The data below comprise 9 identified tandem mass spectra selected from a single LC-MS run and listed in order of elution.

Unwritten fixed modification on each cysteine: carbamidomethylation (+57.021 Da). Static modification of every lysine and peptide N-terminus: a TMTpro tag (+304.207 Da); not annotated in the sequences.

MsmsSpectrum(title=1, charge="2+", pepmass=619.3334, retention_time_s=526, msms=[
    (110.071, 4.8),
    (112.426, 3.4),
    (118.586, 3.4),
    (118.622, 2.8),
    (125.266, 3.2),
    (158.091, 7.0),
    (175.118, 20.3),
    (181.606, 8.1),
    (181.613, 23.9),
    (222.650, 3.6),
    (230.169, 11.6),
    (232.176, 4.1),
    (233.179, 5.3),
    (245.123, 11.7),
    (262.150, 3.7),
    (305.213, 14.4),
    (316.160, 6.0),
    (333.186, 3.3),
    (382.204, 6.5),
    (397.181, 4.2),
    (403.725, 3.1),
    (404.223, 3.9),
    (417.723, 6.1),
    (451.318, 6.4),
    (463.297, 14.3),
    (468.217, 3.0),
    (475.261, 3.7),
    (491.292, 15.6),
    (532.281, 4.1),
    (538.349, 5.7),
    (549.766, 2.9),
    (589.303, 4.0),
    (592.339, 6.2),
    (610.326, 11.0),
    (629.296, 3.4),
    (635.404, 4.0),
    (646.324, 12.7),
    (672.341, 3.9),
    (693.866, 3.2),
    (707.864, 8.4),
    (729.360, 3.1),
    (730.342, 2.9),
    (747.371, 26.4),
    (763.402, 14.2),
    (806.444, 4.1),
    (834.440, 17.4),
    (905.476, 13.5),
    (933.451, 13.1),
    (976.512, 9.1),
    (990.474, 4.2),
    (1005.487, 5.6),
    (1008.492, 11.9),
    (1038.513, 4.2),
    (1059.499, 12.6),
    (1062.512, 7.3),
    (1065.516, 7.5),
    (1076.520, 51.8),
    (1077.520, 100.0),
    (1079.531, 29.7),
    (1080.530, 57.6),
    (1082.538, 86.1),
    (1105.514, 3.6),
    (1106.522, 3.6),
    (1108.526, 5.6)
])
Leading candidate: MAAAAGGAASR
Reliability: good, 90%
PTMs: only the fixed ones
Elemental formula: C44[13C]7H89N15[15N]2O16S
Matched intensity: 17%
Backbone bonds with an ion: 5 of 10
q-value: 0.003
Protein match: Homeobox protein goosecoid-2 (GSC2, O15499)
Position in protein: 1-11
Explained peaks: 158.091 [y1-NH3], 175.118 [y1], 245.123 [y2-NH3], 262.150 [y2], 305.213 [whole tag], 316.160 [y3-NH3], 333.186 [y3], 404.223 [y4], 589.303 [y7], 610.326 [precursor-H2O(2+)], 806.444 [a7], 834.440 [b7], 905.476 [b8], 976.512 [b9]

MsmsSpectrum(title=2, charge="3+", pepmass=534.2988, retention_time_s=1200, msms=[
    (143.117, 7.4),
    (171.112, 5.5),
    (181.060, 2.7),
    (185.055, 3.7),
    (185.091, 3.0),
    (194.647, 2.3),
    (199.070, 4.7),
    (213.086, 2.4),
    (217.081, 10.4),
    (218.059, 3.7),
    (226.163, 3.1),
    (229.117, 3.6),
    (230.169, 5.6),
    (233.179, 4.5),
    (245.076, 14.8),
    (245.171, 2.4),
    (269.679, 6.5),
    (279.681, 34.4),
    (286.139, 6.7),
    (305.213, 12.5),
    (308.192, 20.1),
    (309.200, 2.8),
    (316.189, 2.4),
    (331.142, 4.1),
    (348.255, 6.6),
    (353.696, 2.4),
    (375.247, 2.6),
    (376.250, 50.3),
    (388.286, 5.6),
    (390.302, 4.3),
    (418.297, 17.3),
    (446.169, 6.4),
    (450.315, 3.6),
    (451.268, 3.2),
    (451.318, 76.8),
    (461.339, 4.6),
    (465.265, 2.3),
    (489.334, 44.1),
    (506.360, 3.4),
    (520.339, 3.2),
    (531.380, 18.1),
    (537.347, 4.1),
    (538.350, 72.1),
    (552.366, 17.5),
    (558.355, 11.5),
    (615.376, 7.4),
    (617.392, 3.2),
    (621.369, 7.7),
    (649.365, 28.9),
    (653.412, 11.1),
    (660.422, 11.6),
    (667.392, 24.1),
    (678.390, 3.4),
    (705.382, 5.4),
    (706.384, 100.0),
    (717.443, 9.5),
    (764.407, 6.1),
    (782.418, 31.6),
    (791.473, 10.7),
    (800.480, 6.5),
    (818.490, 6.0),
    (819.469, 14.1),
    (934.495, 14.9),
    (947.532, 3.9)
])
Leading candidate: ALCGLDESK
Reliability: firm, 99%
PTMs: only the fixed ones
Elemental formula: C56[13C]14H119N13[15N]4O22S
Matched intensity: 70%
Backbone bonds with an ion: 8 of 8
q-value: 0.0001
Protein match: Lon protease homolog, mitochondrial (LONP1, P36776)
Position in protein: 680-688
Explained peaks: 143.117 [internal-GL-CO], 171.112 [internal-GL], 199.070 [internal-ES-H2O], 217.081 [internal-ES], 218.059 [internal-CG], 226.163 [y1(2+)], 229.117 [internal-LD], 245.076 [internal-DE], 269.679 [y2(2+)], 286.139 [internal-GLD], 305.213 [whole tag], 331.142 [internal-LCG], 348.255 [a1], 376.250 [b1], 446.169 [internal-CGLD], 451.318 [y1], 461.339 [a2], 489.334 [b2], 520.339 [y2-H2O], 538.350 [y2], 621.369 [a3], 649.365 [b3], 667.392 [y3], 678.390 [a4], 706.384 [b4], 764.407 [y4-H2O], 782.418 [y4], 791.473 [a5], 819.469 [b5], 934.495 [b6]

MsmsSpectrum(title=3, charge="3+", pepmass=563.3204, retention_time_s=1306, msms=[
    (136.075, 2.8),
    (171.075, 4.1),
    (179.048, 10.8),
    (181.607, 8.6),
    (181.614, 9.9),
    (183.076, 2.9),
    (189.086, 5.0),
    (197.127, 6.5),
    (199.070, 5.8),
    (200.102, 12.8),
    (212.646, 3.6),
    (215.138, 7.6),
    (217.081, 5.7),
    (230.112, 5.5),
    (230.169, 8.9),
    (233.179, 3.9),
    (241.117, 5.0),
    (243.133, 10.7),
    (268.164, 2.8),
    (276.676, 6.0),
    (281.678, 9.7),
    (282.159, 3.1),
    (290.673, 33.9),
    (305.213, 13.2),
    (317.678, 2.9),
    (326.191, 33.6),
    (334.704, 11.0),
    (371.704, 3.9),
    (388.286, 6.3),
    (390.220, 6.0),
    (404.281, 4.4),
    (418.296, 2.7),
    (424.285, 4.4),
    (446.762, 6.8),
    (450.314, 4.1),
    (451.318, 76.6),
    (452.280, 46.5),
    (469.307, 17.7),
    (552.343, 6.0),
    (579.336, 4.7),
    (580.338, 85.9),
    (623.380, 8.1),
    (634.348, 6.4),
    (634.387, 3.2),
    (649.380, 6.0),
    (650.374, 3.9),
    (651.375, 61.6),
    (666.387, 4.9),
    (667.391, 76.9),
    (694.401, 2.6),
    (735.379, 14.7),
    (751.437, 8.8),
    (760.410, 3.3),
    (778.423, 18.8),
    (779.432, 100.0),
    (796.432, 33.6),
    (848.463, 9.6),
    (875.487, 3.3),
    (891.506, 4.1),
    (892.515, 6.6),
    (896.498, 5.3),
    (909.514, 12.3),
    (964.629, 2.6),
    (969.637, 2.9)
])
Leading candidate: FQAQLESEK
Reliability: firm, 99%
PTMs: only the fixed ones
Elemental formula: C63[13C]14H124N14[15N]4O23
Matched intensity: 70%
Backbone bonds with an ion: 7 of 8
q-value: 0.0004
Protein match: TATA element modulatory factor (TMF1, P82094)
Position in protein: 845-853
Explained peaks: 189.086 [internal-ES-CO], 199.070 [internal-ES-H2O], 200.102 [internal-QA], 215.138 [internal-LE-CO], 217.081 [internal-ES], 243.133 [internal-LE], 281.678 [y2-H2O(2+)], 305.213 [whole tag], 424.285 [a1], 451.318 [y1], 452.280 [b1], 552.343 [a2], 580.338 [b2], 623.380 [a3], 634.348 [b3-NH3], 649.380 [y3-H2O], 651.375 [b3], 667.391 [y3], 751.437 [a4], 778.423 [y4-H2O], 779.432 [b4], 796.432 [y4], 875.487 [b5-NH3], 891.506 [y5-H2O], 892.515 [b5], 909.514 [y5]

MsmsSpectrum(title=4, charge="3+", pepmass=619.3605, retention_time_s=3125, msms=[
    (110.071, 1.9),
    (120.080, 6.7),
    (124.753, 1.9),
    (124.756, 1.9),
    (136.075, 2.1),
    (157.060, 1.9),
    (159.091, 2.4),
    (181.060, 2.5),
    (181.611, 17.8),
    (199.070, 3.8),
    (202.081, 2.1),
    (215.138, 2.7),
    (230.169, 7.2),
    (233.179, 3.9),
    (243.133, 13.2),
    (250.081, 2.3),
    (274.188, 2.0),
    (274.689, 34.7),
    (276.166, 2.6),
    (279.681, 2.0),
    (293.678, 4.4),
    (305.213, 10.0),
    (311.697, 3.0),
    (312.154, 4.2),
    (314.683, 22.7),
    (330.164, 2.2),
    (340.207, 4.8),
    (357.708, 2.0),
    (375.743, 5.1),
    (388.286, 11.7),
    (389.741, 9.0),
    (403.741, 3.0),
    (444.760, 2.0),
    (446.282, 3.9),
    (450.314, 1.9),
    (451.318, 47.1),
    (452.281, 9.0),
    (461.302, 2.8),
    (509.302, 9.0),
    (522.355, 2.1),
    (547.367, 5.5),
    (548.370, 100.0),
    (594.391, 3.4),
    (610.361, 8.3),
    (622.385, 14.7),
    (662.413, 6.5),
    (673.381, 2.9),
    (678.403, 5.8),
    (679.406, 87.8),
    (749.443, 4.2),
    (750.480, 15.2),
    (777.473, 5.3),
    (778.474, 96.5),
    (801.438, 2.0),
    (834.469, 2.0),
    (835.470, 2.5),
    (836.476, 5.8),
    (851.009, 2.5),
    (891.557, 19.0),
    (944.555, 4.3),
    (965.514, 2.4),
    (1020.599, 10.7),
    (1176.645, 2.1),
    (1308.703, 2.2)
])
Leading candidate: FGLGVLESSNPK
Reliability: firm, 99%
PTMs: only the fixed ones
Elemental formula: C72[13C]14H140N16[15N]4O24
Matched intensity: 74%
Backbone bonds with an ion: 11 of 11
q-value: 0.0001
Protein match: Kinase suppressor of Ras 1 (KSR1, Q8IVT5)
Position in protein: 911-922
Explained peaks: 120.080 [imm. F], 202.081 [internal-SN], 215.138 [internal-LE-CO], 243.133 [internal-LE], 274.689 [y2(2+)], 305.213 [whole tag], 312.154 [internal-LES-H2O], 330.164 [internal-LES], 451.318 [y1], 452.281 [b1], 509.302 [b2], 548.370 [y2], 594.391 [a3], 622.385 [b3], 662.413 [y3], 679.406 [b4], 749.443 [y4], 750.480 [a5], 778.474 [b5], 836.476 [y5], 891.557 [b6], 965.514 [y6], 1020.599 [b7], 1176.645 [b9-H2O], 1308.703 [b10]

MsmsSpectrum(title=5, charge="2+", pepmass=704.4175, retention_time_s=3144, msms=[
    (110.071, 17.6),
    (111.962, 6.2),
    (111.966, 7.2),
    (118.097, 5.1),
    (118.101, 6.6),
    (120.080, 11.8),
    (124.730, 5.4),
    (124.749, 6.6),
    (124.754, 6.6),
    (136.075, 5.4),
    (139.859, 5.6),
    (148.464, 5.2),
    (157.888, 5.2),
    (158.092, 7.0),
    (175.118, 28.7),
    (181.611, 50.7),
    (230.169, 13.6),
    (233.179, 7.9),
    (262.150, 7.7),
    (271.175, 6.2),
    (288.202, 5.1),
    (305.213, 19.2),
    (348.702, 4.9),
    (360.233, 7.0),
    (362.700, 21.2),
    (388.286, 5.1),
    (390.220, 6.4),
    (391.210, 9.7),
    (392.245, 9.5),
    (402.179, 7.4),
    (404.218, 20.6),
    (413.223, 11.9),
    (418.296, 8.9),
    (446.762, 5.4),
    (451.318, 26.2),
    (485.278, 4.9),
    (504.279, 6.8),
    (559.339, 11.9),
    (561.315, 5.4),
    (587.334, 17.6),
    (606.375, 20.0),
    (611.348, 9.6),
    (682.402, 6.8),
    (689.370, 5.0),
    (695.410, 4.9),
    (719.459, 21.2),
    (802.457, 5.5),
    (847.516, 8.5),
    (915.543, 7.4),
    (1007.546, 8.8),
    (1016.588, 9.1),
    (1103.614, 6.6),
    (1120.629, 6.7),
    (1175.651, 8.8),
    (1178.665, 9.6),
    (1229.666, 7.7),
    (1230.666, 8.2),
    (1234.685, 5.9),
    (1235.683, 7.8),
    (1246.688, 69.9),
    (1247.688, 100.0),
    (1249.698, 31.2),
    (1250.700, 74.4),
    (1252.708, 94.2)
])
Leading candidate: STLIQCLIR
Reliability: firm, 99%
PTMs: only the fixed ones
Elemental formula: C55[13C]7H111N15[15N]2O17S
Matched intensity: 18%
Backbone bonds with an ion: 8 of 8
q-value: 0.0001
Protein match: Ribosome biogenesis protein BMS1 homolog (BMS1, Q14692)
Position in protein: 96-104
Explained peaks: 158.092 [y1-NH3], 175.118 [y1], 271.175 [y2-NH3], 288.202 [y2], 305.213 [whole tag], 392.245 [b1], 561.315 [y4], 606.375 [b3], 689.370 [y5], 695.410 [precursor-H2O(2+)], 719.459 [b4], 802.457 [y6], 847.516 [b5], 915.543 [y7], 1007.546 [b6], 1016.588 [y8], 1120.629 [b7]

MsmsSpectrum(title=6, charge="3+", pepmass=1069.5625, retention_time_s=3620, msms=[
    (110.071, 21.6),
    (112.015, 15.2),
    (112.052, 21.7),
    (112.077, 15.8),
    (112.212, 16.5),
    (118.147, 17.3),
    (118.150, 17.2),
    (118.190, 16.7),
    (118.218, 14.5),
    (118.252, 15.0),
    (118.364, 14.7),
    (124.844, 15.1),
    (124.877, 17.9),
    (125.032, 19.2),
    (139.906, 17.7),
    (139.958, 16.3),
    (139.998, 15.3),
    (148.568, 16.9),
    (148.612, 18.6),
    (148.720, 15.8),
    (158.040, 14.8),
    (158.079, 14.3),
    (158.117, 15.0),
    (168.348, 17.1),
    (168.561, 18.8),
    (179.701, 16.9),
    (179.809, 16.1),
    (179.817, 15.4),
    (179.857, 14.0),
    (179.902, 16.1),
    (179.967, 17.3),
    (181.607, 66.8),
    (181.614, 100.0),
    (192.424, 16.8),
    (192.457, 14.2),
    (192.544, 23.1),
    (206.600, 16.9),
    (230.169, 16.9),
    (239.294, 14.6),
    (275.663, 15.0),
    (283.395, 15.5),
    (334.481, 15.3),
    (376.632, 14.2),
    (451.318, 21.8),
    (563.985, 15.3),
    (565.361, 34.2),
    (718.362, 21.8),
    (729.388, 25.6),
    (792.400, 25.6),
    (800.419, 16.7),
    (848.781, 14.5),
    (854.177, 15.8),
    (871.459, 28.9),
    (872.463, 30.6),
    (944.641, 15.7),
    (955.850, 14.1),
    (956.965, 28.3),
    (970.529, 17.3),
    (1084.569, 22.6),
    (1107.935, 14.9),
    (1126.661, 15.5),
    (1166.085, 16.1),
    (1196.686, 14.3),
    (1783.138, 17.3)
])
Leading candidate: YFNAAVNHVDFSQNVAVANYINK
Reliability: good, 90%
PTMs: only the fixed ones
Elemental formula: C134[13C]14H222N34[15N]4O41
Matched intensity: 20%
Backbone bonds with an ion: 9 of 22
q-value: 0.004
Protein match: Neuroserpin (SERPINI1, Q99574)
Position in protein: 131-153
Explained peaks: 110.071 [imm. H], 451.318 [y1], 565.361 [y2], 718.362 [b10(2+)], 729.388 [b3], 800.419 [b4], 871.459 [b5], 872.463 [b5 M+1], 970.529 [b6], 1084.569 [b7], 1196.686 [y8]

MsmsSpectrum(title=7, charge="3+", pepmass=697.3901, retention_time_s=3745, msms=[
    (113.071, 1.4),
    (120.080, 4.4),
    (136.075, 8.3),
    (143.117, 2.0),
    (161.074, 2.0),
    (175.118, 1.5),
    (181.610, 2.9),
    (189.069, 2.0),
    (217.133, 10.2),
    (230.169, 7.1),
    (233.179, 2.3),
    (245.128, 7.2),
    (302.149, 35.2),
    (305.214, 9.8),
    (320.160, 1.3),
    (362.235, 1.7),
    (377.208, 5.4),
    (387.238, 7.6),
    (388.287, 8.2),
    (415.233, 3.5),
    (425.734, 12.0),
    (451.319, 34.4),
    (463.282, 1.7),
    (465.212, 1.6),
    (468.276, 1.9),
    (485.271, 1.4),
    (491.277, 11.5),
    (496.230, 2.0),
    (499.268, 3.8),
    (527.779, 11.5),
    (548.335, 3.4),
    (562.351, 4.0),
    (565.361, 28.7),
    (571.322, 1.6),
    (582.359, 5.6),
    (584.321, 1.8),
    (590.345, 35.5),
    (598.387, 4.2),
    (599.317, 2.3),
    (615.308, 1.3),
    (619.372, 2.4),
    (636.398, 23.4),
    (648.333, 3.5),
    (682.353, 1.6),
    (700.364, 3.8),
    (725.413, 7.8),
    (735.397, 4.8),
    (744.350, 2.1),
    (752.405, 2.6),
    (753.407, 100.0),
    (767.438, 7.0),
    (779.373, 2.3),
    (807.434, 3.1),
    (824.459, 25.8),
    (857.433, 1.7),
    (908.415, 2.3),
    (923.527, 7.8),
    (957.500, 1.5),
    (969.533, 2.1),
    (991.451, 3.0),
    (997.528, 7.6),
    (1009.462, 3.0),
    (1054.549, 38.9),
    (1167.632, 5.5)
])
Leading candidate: GEVYPFGIVGMANK
Reliability: firm, 99%
PTMs: only the fixed ones
Elemental formula: C84[13C]14H154N18[15N]4O25S
Matched intensity: 79%
Backbone bonds with an ion: 12 of 13
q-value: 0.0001
Protein match: Cold shock domain-containing protein E1 (CSDE1, O75534)
Position in protein: 629-642
Explained peaks: 120.080 [imm. F], 136.075 [imm. Y], 161.074 [internal-GM-CO], 189.069 [internal-GM], 217.133 [internal-PF-CO], 245.128 [internal-PF], 302.149 [internal-PFG], 305.214 [whole tag], 362.235 [b1], 415.233 [internal-PFGI], 451.319 [y1], 463.282 [a2], 465.212 [internal-YPFG], 491.277 [b2], 548.335 [y2-NH3], 562.351 [a3], 565.361 [y2], 571.322 [internal-PFGIVG], 590.345 [b3], 619.372 [y3-NH3], 636.398 [y3], 725.413 [a4], 735.397 [b4-H2O], 753.407 [b4], 767.438 [y4], 807.434 [y5-NH3], 824.459 [y5], 923.527 [y6], 969.533 [a6], 997.528 [b6], 1054.549 [b7], 1167.632 [b8]

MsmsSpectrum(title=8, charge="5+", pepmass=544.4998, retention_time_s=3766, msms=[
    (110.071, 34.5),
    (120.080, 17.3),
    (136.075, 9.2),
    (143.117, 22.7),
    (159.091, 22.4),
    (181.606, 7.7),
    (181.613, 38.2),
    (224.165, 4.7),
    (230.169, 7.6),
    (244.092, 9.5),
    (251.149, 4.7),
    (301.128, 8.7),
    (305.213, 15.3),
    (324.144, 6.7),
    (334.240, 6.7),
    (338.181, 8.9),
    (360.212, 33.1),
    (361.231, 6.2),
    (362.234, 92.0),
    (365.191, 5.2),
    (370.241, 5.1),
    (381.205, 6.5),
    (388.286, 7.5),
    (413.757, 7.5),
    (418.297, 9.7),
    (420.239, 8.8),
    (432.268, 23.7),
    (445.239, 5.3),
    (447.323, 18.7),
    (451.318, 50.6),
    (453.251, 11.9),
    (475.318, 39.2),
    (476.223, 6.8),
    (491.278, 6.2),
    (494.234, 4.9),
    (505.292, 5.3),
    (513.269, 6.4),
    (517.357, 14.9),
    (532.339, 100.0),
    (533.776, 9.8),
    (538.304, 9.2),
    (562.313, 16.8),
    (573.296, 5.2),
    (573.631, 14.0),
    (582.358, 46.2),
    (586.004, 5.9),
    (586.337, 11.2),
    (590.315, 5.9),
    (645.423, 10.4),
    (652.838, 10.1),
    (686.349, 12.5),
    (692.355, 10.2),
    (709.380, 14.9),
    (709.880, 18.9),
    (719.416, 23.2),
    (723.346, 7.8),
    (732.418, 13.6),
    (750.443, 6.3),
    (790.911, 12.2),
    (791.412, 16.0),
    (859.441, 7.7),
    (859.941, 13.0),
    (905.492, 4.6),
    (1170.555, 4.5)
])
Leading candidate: GIGIENIHYLNDGLWHMK
Reliability: firm, 99%
PTMs: only the fixed ones
Elemental formula: C112[13C]14H194N28[15N]4O32S
Matched intensity: 66%
Backbone bonds with an ion: 13 of 17
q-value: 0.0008
Explained peaks: 110.071 [imm. H], 136.075 [imm. Y], 159.091 [imm. W], 244.092 [internal-EN], 251.149 [internal-IH], 301.128 [internal-HY], 305.213 [whole tag], 324.144 [internal-WH], 334.240 [a1], 360.212 [y3(2+)], 362.234 [b1], 365.191 [internal-NIH], 447.323 [a2], 451.318 [y1], 453.251 [y4(2+)], 475.318 [b2], 494.234 [internal-ENIH], 532.339 [b3], 538.304 [y6(2+)], 573.296 [y11(3+)], 582.358 [y2], 645.423 [b4], 652.838 [y8(2+)], 709.380 [y9(2+)], 709.880 [y9(2+) M+1], 719.416 [y3], 790.911 [y10(2+)], 791.412 [y10(2+) M+1], 859.441 [y11(2+)], 859.941 [y11(2+) M+1], 905.492 [y4]

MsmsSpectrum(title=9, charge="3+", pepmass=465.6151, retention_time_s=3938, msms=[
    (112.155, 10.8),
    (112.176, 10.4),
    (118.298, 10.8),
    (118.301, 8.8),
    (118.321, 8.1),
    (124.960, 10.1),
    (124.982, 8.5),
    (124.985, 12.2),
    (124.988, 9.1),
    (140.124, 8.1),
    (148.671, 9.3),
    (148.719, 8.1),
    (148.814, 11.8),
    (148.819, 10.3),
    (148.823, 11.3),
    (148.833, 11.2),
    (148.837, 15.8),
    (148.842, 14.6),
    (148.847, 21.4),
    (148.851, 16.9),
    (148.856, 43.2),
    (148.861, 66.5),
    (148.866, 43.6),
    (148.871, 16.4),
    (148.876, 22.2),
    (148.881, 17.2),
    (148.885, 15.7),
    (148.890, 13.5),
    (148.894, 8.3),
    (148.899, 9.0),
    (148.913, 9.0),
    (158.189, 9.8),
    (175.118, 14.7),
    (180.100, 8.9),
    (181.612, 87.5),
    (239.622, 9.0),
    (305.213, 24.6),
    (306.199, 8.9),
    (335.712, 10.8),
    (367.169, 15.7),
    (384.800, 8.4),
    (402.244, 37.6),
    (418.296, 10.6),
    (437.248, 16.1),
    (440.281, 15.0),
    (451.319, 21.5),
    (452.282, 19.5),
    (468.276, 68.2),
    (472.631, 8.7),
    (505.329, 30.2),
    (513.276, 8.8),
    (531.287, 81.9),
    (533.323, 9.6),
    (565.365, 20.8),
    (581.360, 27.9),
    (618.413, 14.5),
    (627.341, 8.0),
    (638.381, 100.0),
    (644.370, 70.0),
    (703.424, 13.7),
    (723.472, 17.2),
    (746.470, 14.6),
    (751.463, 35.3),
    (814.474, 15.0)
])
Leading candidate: YLGLLENLR
Reliability: firm, 99%
PTMs: only the fixed ones
Elemental formula: C58[13C]7H108N14[15N]2O17
Matched intensity: 39%
Backbone bonds with an ion: 7 of 8
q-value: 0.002
Protein match: Unconventional myosin-Ic (MYO1C, O00159)
Position in protein: 648-656
Explained peaks: 175.118 [y1], 305.213 [whole tag], 402.244 [y3], 440.281 [a1], 468.276 [b1], 513.276 [y4-H2O], 531.287 [y4], 581.360 [b2], 627.341 [y5-NH3], 638.381 [b3], 644.370 [y5], 723.472 [a4], 751.463 [b4], 814.474 [y7]

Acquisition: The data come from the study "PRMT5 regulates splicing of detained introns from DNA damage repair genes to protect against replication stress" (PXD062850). The specimen is from Homo sapiens. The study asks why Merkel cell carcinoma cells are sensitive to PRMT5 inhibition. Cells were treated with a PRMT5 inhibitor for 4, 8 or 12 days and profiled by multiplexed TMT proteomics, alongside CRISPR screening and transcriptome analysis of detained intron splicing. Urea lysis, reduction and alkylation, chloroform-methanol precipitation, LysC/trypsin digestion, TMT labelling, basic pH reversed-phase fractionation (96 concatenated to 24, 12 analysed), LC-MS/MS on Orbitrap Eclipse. Experimental condition: material: Merkel cell carcinoma cells. Digested with trypsin. Measured on Orbitrap Eclipse (HCD).